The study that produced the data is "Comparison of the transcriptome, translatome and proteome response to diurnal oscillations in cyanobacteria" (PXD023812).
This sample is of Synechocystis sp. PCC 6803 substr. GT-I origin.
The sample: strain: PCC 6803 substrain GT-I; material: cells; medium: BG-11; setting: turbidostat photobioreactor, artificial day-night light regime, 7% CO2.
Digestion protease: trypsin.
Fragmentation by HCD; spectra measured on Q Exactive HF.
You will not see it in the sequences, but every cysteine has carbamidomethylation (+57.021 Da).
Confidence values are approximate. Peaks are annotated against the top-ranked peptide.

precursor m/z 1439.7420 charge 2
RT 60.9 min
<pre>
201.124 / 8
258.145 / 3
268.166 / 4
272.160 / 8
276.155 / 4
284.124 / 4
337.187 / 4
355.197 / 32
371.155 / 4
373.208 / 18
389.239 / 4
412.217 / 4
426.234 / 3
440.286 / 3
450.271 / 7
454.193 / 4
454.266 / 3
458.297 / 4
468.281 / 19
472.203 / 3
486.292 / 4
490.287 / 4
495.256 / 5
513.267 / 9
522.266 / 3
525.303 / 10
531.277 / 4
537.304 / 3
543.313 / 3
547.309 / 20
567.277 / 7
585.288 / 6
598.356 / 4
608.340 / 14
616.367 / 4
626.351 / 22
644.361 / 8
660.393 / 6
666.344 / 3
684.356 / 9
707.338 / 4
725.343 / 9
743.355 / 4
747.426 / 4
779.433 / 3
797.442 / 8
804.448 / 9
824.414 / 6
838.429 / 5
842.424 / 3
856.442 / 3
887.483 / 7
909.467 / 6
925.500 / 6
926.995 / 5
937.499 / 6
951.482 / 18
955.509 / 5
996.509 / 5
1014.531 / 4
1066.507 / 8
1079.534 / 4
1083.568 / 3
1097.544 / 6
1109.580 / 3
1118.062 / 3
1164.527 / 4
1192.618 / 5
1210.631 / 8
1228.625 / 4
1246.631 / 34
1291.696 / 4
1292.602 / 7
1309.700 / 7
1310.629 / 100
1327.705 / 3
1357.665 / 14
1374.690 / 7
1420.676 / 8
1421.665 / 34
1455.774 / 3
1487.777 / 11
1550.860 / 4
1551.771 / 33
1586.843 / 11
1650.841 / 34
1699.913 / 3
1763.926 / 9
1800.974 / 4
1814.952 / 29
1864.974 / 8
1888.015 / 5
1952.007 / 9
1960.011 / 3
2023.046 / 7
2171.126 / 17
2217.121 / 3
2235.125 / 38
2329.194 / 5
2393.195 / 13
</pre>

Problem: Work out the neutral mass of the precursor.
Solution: Result 2877.469 Da; calc: (m/z − 1.00728) × 2.

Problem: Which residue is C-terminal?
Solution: Lysine [K].

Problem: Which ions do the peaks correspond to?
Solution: 1310.63 = y12; 2235.13 = y21; 1246.63 = y12-CH4SO; 1650.84 = y15; 1421.67 = y13-NH3; 1551.77 = y14; 355.20 = b4-H2O; 626.35 = b7-H2O; 547.31 = y5; 468.28 = b5-H2O; 951.48 = y9; 373.21 = b4; 2171.13 = y21-CH4SO; 2393.20 = y23; 1586.84 = y15-CH4SO; 1487.78 = y14-CH4SO; 525.30 = b6-H2O; 804.45 = y8; 1763.93 = y16; 1952.01 = y18; 1420.68 = y13-H2O; 1066.51 = y10; 1210.63 = b13-H2O; 1864.97 = y17; 272.16 = b3; 644.36 = b7; 201.12 = b2; 1374.69 = y13-CH4SO; 2023.05 = y19; 1309.70 = b14-H2O; 887.48 = y9-CH4SO; 660.39 = y6; 585.29 = internal PDASTI; 1097.54 = b12-H2O; 909.47 = b10-H2O; 2329.19 = y23-CH4SO; 838.43 = b9-H2O; 996.51 = b11-H2O; 1888.02 = y18-CH4SO; 747.43 = y7; 389.24 = y3; 371.16 = internal GTPD; 486.29 = b5; 284.12 = internal PDA; 276.16 = y2; 1800.97 = y17-CH4SO; 458.30 = a5; 490.29 = y4; 616.37 = a7; 258.15 = y2-H2O; 2217.12 = y21-H2O; 856.44 = b9; 1118.06 = y21 2+; 472.20 = internal PDAST; 1327.71 = b14; 543.31 = b6

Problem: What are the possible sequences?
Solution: SLATIGTPDASTIVIQPFDM[+15.9949]GSIGTIEK
Confidence: 99%
Other candidates: none

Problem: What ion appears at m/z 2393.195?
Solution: For m/z 2393.195, the assignment is y23: the last 23 residues (GTPDASTIVIQPFDMGSIGTIEK), charge 1+.

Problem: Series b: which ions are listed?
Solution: b2, b3, b4, b5, b6, b7, b9 and b14.

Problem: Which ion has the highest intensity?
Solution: The peak at m/z 1310.629 is assigned to y12, which represents the last 12 residues (PFDMGSIGTIEK), charge 1+.

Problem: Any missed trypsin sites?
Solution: No.